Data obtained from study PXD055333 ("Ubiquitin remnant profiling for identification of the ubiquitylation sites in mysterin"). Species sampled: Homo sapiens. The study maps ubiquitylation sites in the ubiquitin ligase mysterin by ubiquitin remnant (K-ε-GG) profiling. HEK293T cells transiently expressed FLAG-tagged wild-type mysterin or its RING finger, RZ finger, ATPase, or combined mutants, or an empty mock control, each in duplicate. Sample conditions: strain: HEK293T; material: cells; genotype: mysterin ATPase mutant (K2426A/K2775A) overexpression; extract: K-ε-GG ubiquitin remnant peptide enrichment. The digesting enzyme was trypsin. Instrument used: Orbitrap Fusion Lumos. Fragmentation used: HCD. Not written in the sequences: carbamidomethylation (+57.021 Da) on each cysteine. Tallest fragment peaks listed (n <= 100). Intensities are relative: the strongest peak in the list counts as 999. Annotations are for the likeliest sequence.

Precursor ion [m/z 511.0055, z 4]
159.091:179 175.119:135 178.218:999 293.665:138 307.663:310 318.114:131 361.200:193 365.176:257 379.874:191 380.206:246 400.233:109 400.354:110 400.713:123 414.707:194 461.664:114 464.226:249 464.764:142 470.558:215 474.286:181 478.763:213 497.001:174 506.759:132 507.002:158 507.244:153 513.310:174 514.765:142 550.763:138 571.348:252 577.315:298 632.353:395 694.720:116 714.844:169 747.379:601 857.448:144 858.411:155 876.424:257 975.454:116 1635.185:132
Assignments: 175.119 (y1+) | 361.200 (y2+) | 474.286 (y3+) | 632.353 (y5+) | 747.379 (y6+) | 876.424 (y7+) | 507.244 (y8++) | 550.763 (y9++) | 380.206 (b2+) | 307.663 (b4++) | 365.176 (b5++) | 414.707 (b6++) | 514.765 (b8++) | 470.558 (b11+++) | 858.411 (y7-H2O+) | 159.091 (Imm-W)
Peptide call: HK(gg)PHDVISHEDGTLWR [99%]
Theoretical neutral mass: 2039.9926 Da | Mass error: +0.2 ppm | Share of listed intensity explained: 46% | Bonds covered: 12 of 15 | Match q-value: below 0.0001 | Source protein: Nucleoporin NUP188 (NUP188, Q5SRE5) | Measured neutral mass: 2039.993 Da | Residues whose order the peaks leave open: H1-K2, P3-H4, G12-T13